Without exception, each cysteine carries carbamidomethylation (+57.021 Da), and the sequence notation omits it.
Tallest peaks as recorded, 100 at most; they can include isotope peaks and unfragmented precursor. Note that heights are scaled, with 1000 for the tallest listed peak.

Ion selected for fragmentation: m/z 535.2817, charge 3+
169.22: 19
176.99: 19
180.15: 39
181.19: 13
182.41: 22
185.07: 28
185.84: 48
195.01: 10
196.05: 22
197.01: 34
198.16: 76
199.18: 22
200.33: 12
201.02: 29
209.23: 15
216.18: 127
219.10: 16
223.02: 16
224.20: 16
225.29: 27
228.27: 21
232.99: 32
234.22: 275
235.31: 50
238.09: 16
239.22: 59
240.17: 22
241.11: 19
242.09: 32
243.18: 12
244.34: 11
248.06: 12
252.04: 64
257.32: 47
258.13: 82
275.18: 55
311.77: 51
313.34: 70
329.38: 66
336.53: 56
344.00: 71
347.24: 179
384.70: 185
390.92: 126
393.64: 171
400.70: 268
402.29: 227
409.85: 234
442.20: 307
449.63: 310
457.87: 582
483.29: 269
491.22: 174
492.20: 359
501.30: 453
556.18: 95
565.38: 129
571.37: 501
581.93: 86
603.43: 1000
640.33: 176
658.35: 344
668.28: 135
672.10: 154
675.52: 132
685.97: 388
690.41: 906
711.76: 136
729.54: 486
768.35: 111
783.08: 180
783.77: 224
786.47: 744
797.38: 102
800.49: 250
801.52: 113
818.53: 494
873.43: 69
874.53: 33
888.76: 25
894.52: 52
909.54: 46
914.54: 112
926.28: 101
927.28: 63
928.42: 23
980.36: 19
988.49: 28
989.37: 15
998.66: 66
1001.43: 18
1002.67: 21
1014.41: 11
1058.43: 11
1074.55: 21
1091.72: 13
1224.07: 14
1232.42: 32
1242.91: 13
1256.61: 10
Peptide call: KLAEESQQSAGQISK 99%
Elemental formula: C66H114N20O26; Calculated monoisotopic mass: 1602.8213 Da; Mass error: +1.2 ppm; Matched intensity: 66%; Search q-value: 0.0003; Protein match: Methyl-accepting chemotaxis protein TlpC (tlpC, P39209); Order not fixed by the main ion series: K1-A3, A10-G11
Peaks accounted for: 216.18 = y2-H2O | 225.29 = b2-NH3 | 234.22 = y2 | 313.34 = b3 | 347.24 = y3 | 384.70 = b7-H2O++ | 393.64 = b7++ | 409.85 = y8++ | 442.20 = b4 | 457.87 = b8++ | 492.20 = b9-H2O++ | 501.30 = b9++ | 565.38 = b11++ | 571.37 = b5 | 581.93 = y11++ | 603.43 = y6 | 640.33 = b6-H2O | 658.35 = b6 | 685.97 = b13++ | 690.41 = y7 | 729.54 = b14++ | 786.47 = b7 | 800.49 = y8-H2O | 801.52 = y8-H2O iso1 | 818.53 = y8 | 914.54 = b8

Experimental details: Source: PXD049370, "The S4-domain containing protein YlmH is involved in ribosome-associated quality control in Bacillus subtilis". The sample originates from Bacillus subtilis subsp. subtilis str. 168. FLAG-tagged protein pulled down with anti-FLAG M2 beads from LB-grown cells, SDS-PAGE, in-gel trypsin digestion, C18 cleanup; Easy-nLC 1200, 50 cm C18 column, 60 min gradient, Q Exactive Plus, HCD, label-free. Conditions of this sample: strain: 168; material: cells; medium: LB; extract: anti-FLAG affinity pull-down, in-gel tryptic digest. Protease for the digest: trypsin. Instrument for these spectra: Q Exactive Plus. Fragment tolerance: 0.5 m/z.